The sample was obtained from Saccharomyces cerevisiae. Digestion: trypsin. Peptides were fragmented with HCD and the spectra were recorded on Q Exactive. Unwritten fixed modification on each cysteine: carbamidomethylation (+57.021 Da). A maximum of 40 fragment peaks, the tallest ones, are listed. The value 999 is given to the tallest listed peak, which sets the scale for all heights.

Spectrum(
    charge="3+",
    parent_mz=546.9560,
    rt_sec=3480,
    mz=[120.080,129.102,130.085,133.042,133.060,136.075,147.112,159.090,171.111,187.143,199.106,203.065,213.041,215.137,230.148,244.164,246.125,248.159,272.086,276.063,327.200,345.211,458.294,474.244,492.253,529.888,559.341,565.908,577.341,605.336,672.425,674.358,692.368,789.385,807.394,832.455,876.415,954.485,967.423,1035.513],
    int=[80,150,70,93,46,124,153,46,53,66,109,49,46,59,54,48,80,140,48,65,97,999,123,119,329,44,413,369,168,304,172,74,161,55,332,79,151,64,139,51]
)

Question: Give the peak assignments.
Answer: 345.211 (y3+), 559.341 (y5+), 807.394 (b7+), 492.253 (b4+), 605.336 (b5+), 672.425 (y6+), 577.341 (a5+), 692.368 (b6+), 147.112 (y1+), 129.102 (y1-H2O+), 248.159 (y2+), 967.423 (b8+), 458.294 (y4+), 474.244 (y8++), 199.106 (int(PT)), 327.200 (y3-H2O+), 133.042 (imm(C(cam))), 120.080 (imm(F)), 832.455 (y7+), 674.358 (b6-H2O+), 130.085 (y1-NH3+), 187.143 (int(IT-CO)), 276.063 (int(DC)), 215.137 (int(IT)), 789.385 (b7-H2O+), 230.148 (y2-H2O+), 171.111 (int(PT-CO)), 203.065 (int(SD))

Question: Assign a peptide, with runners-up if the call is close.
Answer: {"RFTSLSDCITLPTK": "high, 99%"}

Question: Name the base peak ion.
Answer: The signal at m/z 345.211 corresponds to y3+, namely the last 3 residues (PTK), charge 1+.

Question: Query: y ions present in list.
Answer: y1, y2, y3, y4, y5, y6, y7 and y8.

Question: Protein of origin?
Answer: Endoplasmic reticulum mannosyl-oligosaccharide 1,2-alpha-mannosidase (MNS1, P32906), residues 478 to 491.